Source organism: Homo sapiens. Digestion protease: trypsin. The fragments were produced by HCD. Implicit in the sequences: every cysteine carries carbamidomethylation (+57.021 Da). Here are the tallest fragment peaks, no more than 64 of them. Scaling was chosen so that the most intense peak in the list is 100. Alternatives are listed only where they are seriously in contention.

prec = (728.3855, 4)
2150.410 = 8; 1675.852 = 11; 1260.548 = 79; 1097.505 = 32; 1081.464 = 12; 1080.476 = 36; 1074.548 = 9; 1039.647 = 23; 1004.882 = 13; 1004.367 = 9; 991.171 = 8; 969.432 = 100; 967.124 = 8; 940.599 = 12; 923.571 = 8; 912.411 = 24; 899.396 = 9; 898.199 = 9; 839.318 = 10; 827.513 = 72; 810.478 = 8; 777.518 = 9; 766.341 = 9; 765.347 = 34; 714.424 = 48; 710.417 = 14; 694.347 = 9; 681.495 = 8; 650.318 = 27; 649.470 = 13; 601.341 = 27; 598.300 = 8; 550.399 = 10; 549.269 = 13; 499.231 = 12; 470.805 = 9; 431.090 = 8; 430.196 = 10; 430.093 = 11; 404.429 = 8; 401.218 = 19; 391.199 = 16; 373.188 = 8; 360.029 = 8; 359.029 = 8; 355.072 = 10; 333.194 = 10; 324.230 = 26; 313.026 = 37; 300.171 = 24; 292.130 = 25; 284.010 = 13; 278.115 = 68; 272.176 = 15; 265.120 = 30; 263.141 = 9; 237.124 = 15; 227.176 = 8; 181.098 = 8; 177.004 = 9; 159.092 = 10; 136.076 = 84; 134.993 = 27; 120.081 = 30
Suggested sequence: YNLPIILLVVNNNGIYQGFDTDTWK (prob. 99%)
Modifications: none
Formula: C136H204N32O39
Intensity explained: 65%
Species: Homo sapiens
Precursor neutral mass: 2909.513 Da
Order taken from the database: Y1-N2, P4-I5, V10-I15, D22-T23, W24-K25
Annotation: 120.081: immonium F, 136.076: immonium Y, 159.092: immonium W, 227.176: int II, 278.115: b2, 292.130: int YQ, 324.230: int LPI, 333.194: y2, 373.188: b3-H2O, 391.199: b3, 549.269: y4, 550.399: int PIILL, 601.341: b5, 649.470: int PIILLV, 650.318: y5, 714.424: b6, 765.347: y6, 810.478: b7-NH3, 827.513: b7, 912.411: y7, 923.571: b8-NH3, 940.599: b8, 969.432: y8, 1039.647: b9, 1080.476: y9-NH3, 1097.505: y9, 1260.548: y10